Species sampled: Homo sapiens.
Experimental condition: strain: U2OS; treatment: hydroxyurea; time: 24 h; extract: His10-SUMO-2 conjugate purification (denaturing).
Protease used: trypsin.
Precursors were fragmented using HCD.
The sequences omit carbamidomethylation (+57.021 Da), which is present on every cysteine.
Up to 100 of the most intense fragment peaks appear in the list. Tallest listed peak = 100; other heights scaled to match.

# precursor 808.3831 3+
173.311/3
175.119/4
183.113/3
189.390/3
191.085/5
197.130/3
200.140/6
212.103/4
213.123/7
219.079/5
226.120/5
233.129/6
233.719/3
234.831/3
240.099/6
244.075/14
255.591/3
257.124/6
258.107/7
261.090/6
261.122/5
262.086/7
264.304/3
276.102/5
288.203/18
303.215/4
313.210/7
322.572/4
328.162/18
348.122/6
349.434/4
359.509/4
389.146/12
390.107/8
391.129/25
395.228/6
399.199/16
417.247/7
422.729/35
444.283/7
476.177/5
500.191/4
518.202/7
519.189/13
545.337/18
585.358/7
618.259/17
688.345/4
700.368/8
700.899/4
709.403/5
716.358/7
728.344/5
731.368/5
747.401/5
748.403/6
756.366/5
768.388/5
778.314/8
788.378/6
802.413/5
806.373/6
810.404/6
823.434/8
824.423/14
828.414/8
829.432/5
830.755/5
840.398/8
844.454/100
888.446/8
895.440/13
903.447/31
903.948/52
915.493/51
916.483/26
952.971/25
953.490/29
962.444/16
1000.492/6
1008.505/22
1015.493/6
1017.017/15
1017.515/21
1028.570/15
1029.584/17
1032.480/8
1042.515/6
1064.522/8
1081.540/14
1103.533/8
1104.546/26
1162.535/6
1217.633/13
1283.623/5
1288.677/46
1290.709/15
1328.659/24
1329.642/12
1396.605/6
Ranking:
  [Carbamyl]-SMEQVCGGDKPYIAPSDLERK 0.99
Mods: carbamylation on the N-terminus
Calculated monoisotopic mass: 2422.1257 Da
Error: +0.7 ppm
Intensity explained: 43%
Backbone bonds with an ion: 11 of 20
Protein match: Atlastin-2 (ATL2, Q8NHH9)
Residues: 397-417
Protein's organism: Homo sapiens
Neutral mass: 2422.127 Da
Fragment matches:
ion	m/z
y7	844.454
y16++ isotope	903.948
y8	915.493
y7++	422.729
y16++	903.447
b3	391.129
y18-NH3++	1008.505
y18++ isotope	1017.515
y4	545.337
b5	618.259
y9	1028.570
y18++	1017.017
b2-H2O	244.075
y19++	1081.540
b4	519.189
y15++	823.434
internal CGGD	390.107
internal EQ	258.107
b2	262.086
internal EQ-H2O	240.099
internal PY-CO	233.129
internal ME	261.090
internal PY	261.122
y6	747.401
y2	303.215